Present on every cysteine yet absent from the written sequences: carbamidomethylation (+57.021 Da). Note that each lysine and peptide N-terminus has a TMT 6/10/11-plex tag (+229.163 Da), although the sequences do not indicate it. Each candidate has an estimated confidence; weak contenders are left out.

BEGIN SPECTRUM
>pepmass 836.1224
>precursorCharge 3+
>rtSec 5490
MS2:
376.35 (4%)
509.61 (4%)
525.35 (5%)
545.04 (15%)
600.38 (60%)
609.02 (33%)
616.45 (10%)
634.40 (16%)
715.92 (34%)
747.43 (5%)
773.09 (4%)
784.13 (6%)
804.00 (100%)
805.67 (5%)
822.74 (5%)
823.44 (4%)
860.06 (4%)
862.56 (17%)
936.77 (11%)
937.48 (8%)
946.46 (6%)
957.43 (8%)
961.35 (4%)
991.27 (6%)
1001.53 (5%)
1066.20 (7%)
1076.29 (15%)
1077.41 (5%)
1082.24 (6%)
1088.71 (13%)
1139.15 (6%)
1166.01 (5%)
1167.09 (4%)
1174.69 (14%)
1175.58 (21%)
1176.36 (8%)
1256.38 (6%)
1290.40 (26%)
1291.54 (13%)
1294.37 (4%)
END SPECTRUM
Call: TSTDLDVDVDQPKEEK (confidence 99%)
Modified residues: only the fixed ones
Monoisotopic mass: 2505.3419 Da
Mass error: +1.4 ppm
Intensity explained: 48%
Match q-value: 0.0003
Labelled peaks: 715.92 -> y8++, 609.02 -> y6++, 1290.40 -> b10, 1175.58 -> b9, 862.56 -> b6, 634.40 -> y3 or b4, 1076.29 -> b8, 545.04 -> y5++, 1291.54 -> b10 isotope, 1088.71 -> y5 or y15++, 936.77 -> b13++ or y12++, 616.45 -> y3-H2O or b4-H2O, 1066.20 -> b15++, 1077.41 -> b8 isotope, 1001.53 -> b14++, 747.43 -> b5, 376.35 -> y1, 961.35 -> b7

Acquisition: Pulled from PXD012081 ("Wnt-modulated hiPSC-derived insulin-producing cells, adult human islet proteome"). Derived from Homo sapiens. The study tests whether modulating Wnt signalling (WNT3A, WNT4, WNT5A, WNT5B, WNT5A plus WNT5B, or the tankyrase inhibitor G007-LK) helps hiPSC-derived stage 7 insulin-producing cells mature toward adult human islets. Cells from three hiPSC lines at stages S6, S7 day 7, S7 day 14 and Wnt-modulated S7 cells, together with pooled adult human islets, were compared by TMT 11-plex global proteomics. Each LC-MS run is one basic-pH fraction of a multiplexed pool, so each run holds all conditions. Sample conditions: run type: fraction series; material: hiPSC-derived pancreatic endocrine cells and adult pancreatic islets (mixed in TMT pool); extract: basic pH reversed-phase peptide fraction. The enzyme used for digestion was trypsin. Tandem mass spectra were obtained on Orbitrap Fusion by means of CID fragmentation. The fragment scans are low resolution (about ±0.5 m/z).